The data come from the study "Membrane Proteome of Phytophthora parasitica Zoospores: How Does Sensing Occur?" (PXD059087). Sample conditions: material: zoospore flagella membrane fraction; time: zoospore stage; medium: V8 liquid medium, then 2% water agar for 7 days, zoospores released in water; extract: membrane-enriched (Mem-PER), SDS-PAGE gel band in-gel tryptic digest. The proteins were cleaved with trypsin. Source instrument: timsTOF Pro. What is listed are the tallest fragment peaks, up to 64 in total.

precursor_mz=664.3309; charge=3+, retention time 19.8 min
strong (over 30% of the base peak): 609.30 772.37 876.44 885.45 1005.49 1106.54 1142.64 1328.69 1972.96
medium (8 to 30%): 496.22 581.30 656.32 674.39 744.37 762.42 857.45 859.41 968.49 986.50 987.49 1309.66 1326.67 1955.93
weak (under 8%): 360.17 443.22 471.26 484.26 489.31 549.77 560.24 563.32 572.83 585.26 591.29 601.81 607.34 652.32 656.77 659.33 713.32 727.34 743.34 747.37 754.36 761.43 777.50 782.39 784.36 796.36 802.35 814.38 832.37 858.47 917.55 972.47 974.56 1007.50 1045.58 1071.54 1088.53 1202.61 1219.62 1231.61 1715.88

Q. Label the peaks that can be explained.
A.
b8(2+)	443.22
y4	489.31
b5	496.22
a6	581.30
b6-H2O	591.29
b6	609.30
y6	674.39
b14-NH3(2+)	743.34
a7	744.37
b7-H2O	754.36
y7	761.43
b7	772.37
a8	857.45
y8-NH3	859.41
y8	876.44
b8	885.45
b9-H2O	968.49
b9	986.50
y9-H2O	987.49
y9	1005.49
y10-H2O	1088.53
y10	1106.54
y11-NH3	1202.61
y11	1219.62

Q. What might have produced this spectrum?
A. HASEALYLTEN[Deamidated]SGQTLQK (probable)

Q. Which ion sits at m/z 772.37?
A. The peak at m/z 772.37 is assigned to b7, which represents the first 7 residues (HASEALY), charge 1+.